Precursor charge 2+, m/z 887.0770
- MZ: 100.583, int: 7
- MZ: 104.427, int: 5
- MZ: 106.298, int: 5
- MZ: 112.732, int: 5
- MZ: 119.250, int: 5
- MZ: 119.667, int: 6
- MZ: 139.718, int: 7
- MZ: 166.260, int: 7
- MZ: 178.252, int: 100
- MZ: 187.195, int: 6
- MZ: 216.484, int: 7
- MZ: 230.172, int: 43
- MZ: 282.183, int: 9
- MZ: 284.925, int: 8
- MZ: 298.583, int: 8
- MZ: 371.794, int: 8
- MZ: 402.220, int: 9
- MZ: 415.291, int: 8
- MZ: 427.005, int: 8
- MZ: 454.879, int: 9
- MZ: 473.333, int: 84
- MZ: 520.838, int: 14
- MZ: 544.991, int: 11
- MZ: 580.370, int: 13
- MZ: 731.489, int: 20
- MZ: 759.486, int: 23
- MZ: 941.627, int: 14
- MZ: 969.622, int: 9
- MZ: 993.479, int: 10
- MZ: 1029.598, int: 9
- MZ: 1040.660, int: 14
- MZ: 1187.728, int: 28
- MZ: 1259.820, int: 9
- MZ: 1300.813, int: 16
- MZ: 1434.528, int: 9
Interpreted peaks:
230.17 → intact tag
282.18 → int. PIA
402.22 → b2
473.33 → y2
520.84 → b6(2+)
731.49 → a3
759.49 → b3
941.63 → a5
969.62 → b5
1040.66 → b6
1187.73 → b7
1300.81 → b8
Top hit: (tmt)-DGK(tmt)PIAFIPK(tmt)
Chance of being right: 98%
Modified residues: a TMT 6/10/11-plex tag on the N-terminus, a TMT 6/10/11-plex tag on K3 and a TMT 6/10/11-plex tag on K10 | Error: +12.7 ppm | Matched intensity: 51% | Cleavages seen: 6 of 9 | Taxon: Desulfitobacterium hafniense | Observed mass: 1772.139 Da | Order not shown by the fragments: D1-G2, P4-I5, P9-K10

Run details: Organism of origin: Desulfitobacterium hafniense DCB-2. Protein cleavage by trypsin. The instrument was Orbitrap Fusion Lumos, and the fragmentation method was HCD.